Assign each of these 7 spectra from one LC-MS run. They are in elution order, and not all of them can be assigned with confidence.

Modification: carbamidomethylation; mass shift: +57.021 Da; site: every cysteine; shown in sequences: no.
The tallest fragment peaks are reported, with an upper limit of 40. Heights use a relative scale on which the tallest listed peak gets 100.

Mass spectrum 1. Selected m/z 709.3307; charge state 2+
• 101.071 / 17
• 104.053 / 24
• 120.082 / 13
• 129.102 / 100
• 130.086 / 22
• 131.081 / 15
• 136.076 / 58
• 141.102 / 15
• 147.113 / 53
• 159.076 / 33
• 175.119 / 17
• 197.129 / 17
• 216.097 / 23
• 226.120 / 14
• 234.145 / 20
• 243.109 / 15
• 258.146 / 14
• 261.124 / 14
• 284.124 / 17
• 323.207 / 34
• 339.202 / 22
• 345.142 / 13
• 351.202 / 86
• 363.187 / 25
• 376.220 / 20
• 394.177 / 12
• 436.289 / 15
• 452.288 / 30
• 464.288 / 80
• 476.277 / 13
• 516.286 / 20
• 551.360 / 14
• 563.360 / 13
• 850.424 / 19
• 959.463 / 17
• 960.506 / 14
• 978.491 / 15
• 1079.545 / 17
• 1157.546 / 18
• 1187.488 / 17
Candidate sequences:
1. KTPADYEAFCSK selected as M+1, 70%
2. anything else, 30%
Precursor neutral mass: 1416.647 Da (M+1 peak)
Ion assignments: {"120.082": "immonium F", "129.102": "y1-H2O", "130.086": "y1-NH3", "136.076": "immonium Y", "147.113": "y1", "234.145": "y2", "394.177": "y3", "1187.488": "y10"}

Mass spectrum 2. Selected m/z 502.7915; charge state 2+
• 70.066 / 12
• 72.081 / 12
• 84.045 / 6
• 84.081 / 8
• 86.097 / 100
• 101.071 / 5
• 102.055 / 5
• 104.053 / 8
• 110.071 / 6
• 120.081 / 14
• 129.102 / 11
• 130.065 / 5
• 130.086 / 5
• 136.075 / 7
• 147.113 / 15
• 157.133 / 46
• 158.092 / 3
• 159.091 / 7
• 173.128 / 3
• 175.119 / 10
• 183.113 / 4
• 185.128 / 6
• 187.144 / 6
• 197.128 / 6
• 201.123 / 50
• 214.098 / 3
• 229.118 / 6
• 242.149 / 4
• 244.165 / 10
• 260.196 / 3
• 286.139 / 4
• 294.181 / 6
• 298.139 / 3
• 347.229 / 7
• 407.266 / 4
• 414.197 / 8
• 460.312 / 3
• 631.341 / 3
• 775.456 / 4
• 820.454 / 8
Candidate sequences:
1. ALN(+0.98)GIQIFK, 40%
2. anything else, 60%
Precursor neutral mass: 1003.568 Da
Ion assignments: {"84.045": "immonium Q-NH3", "84.081": "immonium K-NH3", "86.097": "immonium L/I", "101.071": "immonium Q", "120.081": "immonium F", "129.102": "y1-H2O", "130.086": "y1-NH3", "147.113": "y1", "157.133": "a2", "185.128": "b2", "201.123": "internal-LN(+0.98)-CO", "229.118": "internal-LN(+0.98)", "242.149": "internal-IQ", "286.139": "internal-LN(+0.98)G", "294.181": "y2", "407.266": "y3", "414.197": "internal-N(+0.98)GIQ", "820.454": "y7"}

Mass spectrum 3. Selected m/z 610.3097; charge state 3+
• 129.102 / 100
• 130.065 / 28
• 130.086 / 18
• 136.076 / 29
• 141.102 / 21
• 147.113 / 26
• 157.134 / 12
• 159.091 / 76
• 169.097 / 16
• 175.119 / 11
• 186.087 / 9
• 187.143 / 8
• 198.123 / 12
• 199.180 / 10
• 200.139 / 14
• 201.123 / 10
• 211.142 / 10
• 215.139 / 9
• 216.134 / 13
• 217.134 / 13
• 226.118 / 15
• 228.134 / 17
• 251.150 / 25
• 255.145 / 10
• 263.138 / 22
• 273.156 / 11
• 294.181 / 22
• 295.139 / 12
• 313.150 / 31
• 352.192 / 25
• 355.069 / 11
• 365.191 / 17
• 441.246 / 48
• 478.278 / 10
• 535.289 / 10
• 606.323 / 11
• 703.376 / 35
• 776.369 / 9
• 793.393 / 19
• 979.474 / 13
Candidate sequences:
1. LHNLNSNWFPAGSKPF, 99%
Chemical formula: C86H121N23O22 | Precursor neutral mass: 1827.907 Da | Termini: one end was not made by the enzyme | Stretches of unproven order: L1-H2, N5-N7, G12-K14, P15-F16
Ion assignments: {"159.091": "immonium W", "226.118": "internal-PAG", "251.150": "b2", "255.145": "internal-GSK-H2O", "263.138": "y2", "273.156": "internal-GSK", "313.150": "internal-PAGS", "352.192": "y7 2+", "365.191": "b3", "441.246": "internal-PAGSK", "478.278": "b4", "535.289": "y5", "606.323": "y6", "703.376": "y7", "776.369": "b7-NH3", "793.393": "b7", "979.474": "b8"}

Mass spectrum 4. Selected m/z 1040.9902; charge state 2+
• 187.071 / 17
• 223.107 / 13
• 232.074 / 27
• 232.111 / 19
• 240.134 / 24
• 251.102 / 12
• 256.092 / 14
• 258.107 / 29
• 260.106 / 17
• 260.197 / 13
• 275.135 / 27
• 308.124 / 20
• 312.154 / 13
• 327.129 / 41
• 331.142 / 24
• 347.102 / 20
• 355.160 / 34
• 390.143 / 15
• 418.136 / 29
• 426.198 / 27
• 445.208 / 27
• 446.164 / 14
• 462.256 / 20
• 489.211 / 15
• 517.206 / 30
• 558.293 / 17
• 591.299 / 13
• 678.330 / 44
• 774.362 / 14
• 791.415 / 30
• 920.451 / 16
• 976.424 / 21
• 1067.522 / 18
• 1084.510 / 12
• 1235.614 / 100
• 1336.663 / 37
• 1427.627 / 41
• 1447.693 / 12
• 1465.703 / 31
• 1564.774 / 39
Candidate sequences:
1. LGTDYKLFN(+0.98)YYGAPDADR selected as M+1, 40%
2. MRMPFFNYTTLDISGMR selected as M+1, 10%
3. anything else, 50%
Precursor neutral mass: 2079.966 Da (M+1 peak)
Ion assignments, taking the likeliest candidate: {"791.415": "b7"}

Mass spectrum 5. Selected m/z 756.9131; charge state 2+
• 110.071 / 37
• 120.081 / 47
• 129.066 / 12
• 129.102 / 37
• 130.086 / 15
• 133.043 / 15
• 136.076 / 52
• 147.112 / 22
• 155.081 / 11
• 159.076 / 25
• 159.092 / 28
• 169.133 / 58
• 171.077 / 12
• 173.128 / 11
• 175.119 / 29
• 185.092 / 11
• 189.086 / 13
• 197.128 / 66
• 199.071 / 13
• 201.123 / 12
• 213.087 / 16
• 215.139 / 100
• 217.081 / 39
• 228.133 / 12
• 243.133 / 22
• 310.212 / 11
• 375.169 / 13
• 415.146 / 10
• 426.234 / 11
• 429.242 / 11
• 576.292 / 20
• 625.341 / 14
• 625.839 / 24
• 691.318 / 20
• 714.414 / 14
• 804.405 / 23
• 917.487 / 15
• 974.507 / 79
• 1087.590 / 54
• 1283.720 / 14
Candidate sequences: not identified
Precursor neutral mass: 1511.812 Da

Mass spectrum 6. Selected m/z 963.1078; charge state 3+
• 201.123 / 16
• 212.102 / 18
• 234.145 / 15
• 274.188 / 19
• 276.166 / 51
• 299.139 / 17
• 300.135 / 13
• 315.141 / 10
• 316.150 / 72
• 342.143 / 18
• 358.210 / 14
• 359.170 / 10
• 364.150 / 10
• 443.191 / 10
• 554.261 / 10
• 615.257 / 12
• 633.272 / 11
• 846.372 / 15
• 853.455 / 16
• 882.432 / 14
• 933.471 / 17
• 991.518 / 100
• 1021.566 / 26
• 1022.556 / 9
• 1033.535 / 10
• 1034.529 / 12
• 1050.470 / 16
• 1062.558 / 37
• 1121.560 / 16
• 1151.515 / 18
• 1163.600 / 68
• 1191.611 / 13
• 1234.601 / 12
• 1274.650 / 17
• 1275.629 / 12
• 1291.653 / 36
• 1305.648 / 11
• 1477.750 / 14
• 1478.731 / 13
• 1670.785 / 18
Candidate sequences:
1. NPFTFENPMHPIDQGFMGYSQNVSK selected as M+2, 60%
2. anything else, 40%
Precursor neutral mass: 2886.302 Da (M+2 peak)
Ion assignments: {"212.102": "b2", "234.145": "y2", "342.143": "b3-NH3", "359.170": "b3", "443.191": "b4-NH3", "882.432": "y8", "1670.785": "y15"}

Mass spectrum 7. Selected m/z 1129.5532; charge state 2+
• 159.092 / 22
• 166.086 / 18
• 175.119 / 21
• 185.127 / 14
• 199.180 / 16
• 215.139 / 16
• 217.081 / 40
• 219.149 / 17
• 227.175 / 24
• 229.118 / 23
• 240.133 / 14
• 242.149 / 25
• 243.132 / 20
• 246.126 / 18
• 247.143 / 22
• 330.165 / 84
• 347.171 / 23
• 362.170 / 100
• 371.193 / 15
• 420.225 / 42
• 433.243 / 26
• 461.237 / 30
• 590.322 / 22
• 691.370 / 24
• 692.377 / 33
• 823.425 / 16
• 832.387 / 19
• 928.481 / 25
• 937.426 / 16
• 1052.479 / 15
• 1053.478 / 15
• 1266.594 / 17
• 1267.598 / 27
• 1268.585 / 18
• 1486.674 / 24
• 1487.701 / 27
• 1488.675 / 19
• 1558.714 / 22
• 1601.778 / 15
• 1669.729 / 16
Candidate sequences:
1. TDLLEQAGYTIDDMTGISWK selected as M+1, 90%
Chemical formula: C99H153N23O35S | Precursor neutral mass: 2257.092 Da (M+1 peak) | Stretches of unproven order: T1-D2, L4-A7, G8-Y9, T10-I11, D13-M14, G16-I17, S18-K20
Ion assignments: {"159.092": "immonium W", "217.081": "b2", "330.165": "b3", "371.193": "internal-LEQ", "420.225": "y3", "590.322": "y5", "691.370": "y6", "692.377": "y6 iso1", "937.426": "y8", "1052.479": "y9", "1053.478": "y9 iso1", "1266.594": "y11", "1267.598": "y11 iso1", "1486.674": "y13"}

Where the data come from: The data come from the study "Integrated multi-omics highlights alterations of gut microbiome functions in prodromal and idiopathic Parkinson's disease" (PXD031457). Fecal proteins reduced (DTT), alkylated (iodoacetamide), SP3 bead clean-up, trypsin digestion, two peptide elution fractions; nanoLC on Acclaim PepMap C18 coupled via TriVersa NanoMate to Q Exactive HF, full MS 350-1550 m/z at 120,000 resolution, label-free. Sample details: organism: human gut metagenome; material: feces. Protease: trypsin. MS instrument: Q Exactive HF.